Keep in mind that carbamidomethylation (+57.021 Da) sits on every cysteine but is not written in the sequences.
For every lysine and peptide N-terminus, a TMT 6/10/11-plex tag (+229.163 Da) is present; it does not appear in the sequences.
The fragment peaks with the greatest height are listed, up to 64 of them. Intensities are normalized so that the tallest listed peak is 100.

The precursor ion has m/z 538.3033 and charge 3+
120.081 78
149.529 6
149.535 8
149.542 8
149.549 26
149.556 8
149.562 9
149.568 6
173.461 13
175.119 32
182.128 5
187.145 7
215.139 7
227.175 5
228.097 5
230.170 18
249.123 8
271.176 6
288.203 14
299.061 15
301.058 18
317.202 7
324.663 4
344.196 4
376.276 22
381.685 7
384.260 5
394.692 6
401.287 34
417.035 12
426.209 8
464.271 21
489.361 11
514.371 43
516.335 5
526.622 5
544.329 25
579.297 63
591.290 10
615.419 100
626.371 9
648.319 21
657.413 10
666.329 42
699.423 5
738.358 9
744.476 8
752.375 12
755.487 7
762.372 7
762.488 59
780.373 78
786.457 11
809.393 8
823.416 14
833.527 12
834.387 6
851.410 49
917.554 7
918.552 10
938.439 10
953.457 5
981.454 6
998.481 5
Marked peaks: 175.119 y1, 288.203 y2, 401.287 y3, 514.371 y4, 615.419 y5, 762.488 y6, 833.527 y7, 317.202 b1, 464.271 b2, 579.297 b3, 666.329 b4, 780.373 b5, 851.410 b6, 998.481 b7, 271.176 y2-NH3, 384.260 y3-NH3, 744.476 y6-H2O, 648.319 b4-H2O, 834.387 b6-NH3, 981.454 b7-NH3, 752.375 a5, 823.416 a6, 187.145 internal-TL-CO, 215.139 internal-TL, 227.175 internal-LL, 249.123 internal-FT, 120.081 Imm-F, 230.170 intact tag
Plausible peptides:
1) SFDSNAFTLLLR	very high, 99%
Modified residues: only the fixed ones; Theoretical neutral mass: 1611.8823 Da; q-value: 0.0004; Precursor neutral mass: 1611.888 Da; Order taken from the database: none

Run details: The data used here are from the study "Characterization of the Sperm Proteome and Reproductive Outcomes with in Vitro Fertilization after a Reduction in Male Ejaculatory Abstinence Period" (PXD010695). The biological source of the sample is Homo sapiens. The proteins underwent trypsin digestion. Precursors were fragmented using HCD; instrument: Orbitrap Fusion.